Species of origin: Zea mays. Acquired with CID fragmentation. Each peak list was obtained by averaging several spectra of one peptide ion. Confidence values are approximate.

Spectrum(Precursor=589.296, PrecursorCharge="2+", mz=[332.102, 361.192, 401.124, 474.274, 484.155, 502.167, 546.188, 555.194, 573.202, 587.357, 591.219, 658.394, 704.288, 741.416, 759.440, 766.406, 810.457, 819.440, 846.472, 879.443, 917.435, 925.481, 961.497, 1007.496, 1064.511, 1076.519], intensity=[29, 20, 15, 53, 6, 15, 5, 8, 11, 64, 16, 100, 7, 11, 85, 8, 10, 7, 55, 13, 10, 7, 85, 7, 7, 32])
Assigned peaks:
ion	m/z
y(2)	361.192
y(3)	474.274
y(4)	587.357
y(5)	658.394
y(6)	759.440
y(7)	846.472
y(8)	961.497
y(9)	1076.519
b(3)	332.102
b(6)	591.219
b(4)-H2O	401.124
b(5)-H2O	502.167
b(6)-H2O	573.202
Call: TDDSTAIIWR
Confidence in the match: very strong
PTMs: none
Elemental formula: C51H80N14O18
Monoisotopic mass: 1176.5775 Da
Matched intensity: 84%
Order not shown by the fragments: W9-R10